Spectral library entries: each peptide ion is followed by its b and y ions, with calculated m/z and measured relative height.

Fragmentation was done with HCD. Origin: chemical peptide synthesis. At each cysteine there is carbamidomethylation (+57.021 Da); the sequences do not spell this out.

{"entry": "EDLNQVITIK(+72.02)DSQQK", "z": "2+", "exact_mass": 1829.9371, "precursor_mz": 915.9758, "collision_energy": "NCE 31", "ions": [[147.113,296,"y1"],[245.077,584,"b2"],[275.171,90,"y2"],[358.161,285,"b3"],[403.230,36,"y3"],[472.204,263,"b4"],[490.262,542,"y4"],[600.262,460,"b5"],[605.289,328,"y5"],[616.348,8,"y10 2+"],[778.894,19,"b13 2+"],[805.405,880,"y6"],[913.463,12,"b8"],[918.489,407,"y7"],[1019.537,827,"y8"],[1132.621,1000,"y9"],[1231.689,221,"y10"],[1359.748,175,"y11"],[1473.791,79,"y12"]]}

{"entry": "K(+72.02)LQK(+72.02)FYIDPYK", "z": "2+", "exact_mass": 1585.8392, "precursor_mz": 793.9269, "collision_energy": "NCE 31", "ions": [[147.113,247,"y1"],[310.176,211,"y2"],[314.207,451,"b2"],[318.174,37,"y5 2+"],[395.229,17,"b5 2+"],[407.229,1000,"y3"],[442.266,452,"b3"],[522.256,323,"y4"],[635.340,123,"y5"],[637.327,2,"y9 2+"],[639.342,3,"b9 2+"],[642.382,148,"b4"],[789.451,57,"b5"],[798.403,221,"y6"],[945.472,311,"y7"],[952.514,31,"b6"],[1145.588,236,"y8"],[1273.646,200,"y9"],[1386.730,43,"y10"],[1440.741,8,"b10"]]}

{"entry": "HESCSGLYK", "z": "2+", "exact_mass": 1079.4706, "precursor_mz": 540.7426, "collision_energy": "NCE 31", "ions": [[147.113,1000,"y1"],[267.109,892,"b2"],[301.105,29,"b5 2+"],[310.176,485,"y2"],[423.260,23,"y3"],[472.213,94,"y8 2+"],[480.282,125,"y4"],[514.171,87,"b4"],[567.314,115,"y5"],[601.203,41,"b5"],[658.225,339,"b6"],[727.344,104,"y6"],[771.309,587,"b7"],[814.376,660,"y7"],[934.372,145,"b8"],[943.419,410,"y8"]]}

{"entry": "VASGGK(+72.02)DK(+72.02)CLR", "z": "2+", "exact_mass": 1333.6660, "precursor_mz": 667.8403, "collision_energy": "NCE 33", "ions": [[171.113,812,"b2"],[175.119,1000,"y1"],[258.145,381,"b3"],[288.203,263,"y2"],[315.166,241,"b4"],[510.761,376,"y7 2+"],[539.271,303,"y8 2+"],[1020.514,487,"y7"],[1077.536,732,"y8"]]}

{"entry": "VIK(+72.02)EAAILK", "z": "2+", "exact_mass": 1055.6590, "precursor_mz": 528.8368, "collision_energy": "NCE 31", "ions": [[147.113,204,"y1"],[213.160,1000,"b2"],[260.197,86,"y2"],[373.281,33,"y3"],[413.276,38,"b3"],[422.761,141,"y7 2+"],[444.318,38,"y4"],[479.303,151,"y8 2+"],[515.355,82,"y5"],[542.318,14,"b4"],[613.356,16,"b5"],[644.398,198,"y6"],[797.477,7,"b7"],[844.514,511,"y7"],[910.561,4,"b8"],[957.598,46,"y8"]]}

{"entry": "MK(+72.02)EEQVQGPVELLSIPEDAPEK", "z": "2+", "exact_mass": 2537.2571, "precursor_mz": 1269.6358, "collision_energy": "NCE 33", "ions": [[147.113,67,"y1"],[332.164,163,"b2"],[373.208,258,"y3"],[444.245,88,"y4"],[461.206,160,"b3"],[590.249,85,"b4"],[718.308,80,"b5"],[785.368,1000,"y7"],[817.376,115,"b6"],[898.452,91,"y8"],[985.484,102,"y9"],[1098.568,76,"y10"],[1198.577,65,"b10"],[1211.652,83,"y11"],[1536.816,60,"y14"],[1593.837,88,"y15"],[1721.896,56,"y16"]]}

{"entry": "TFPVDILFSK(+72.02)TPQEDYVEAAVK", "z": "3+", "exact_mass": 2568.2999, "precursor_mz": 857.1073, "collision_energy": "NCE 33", "ions": [[147.113,783,"y1"],[246.181,230,"y2"],[249.123,201,"b2"],[388.255,102,"y4"],[616.366,154,"y6"],[624.809,512,"y11 2+"],[675.333,106,"y12 2+"],[775.391,152,"y13 2+"],[779.430,282,"y7"],[894.457,120,"y8"],[1023.499,361,"y9"],[1151.558,167,"y10"],[1248.611,1000,"y11"],[1349.658,152,"y12"]]}

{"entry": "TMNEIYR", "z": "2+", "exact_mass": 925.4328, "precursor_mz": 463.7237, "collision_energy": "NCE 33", "ions": [[175.119,226,"y1"],[233.095,79,"b2"],[338.182,130,"y2"],[347.138,19,"b3"],[413.200,4,"y6 2+"],[451.266,173,"y3"],[476.181,8,"b4"],[580.309,163,"y4"],[694.352,1000,"y5"],[825.392,116,"y6"]]}

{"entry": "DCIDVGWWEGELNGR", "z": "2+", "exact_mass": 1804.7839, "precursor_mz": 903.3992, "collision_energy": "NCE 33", "ions": [[175.119,116,"y1"],[232.140,76,"y2"],[276.065,709,"b2"],[346.183,106,"y3"],[389.149,196,"b3"],[459.267,150,"y4"],[504.176,234,"b4"],[588.310,22,"y5"],[645.331,371,"y6"],[660.266,33,"b6"],[774.374,245,"y7"],[846.345,23,"b7"],[960.453,590,"y8"],[1146.533,240,"y9"],[1203.554,1000,"y10"],[1302.623,194,"y11"],[1417.650,262,"y12"],[1530.734,80,"y13"]]}

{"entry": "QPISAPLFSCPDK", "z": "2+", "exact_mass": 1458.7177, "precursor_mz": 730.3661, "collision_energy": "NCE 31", "ions": [[147.113,661,"y1"],[226.119,250,"b2"],[339.203,81,"b3"],[359.193,358,"y3"],[426.235,201,"b4"],[482.234,123,"y8 2+"],[519.223,279,"y4"],[606.255,187,"y5"],[753.324,297,"y6"],[866.408,32,"y7"],[963.460,1000,"y8"],[1034.498,260,"y9"],[1121.530,236,"y10"],[1234.614,251,"y11"]]}

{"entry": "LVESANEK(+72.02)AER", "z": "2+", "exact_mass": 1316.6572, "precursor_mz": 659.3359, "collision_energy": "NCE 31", "ions": [[175.119,386,"y1"],[213.160,732,"b2"],[304.162,94,"y2"],[342.202,125,"b3"],[375.199,246,"y3"],[409.704,38,"y6 2+"],[429.234,92,"b4"],[445.222,20,"y7 2+"],[472.240,17,"b8 2+"],[488.738,7,"y8 2+"],[553.260,47,"y9 2+"],[572.280,98,"b10 2+"],[575.315,174,"y4"],[602.794,32,"y10 2+"],[704.357,122,"y5"],[818.400,338,"y6"],[889.437,244,"y7"],[976.469,568,"y8"],[1105.512,1000,"y9"],[1204.580,59,"y10"]]}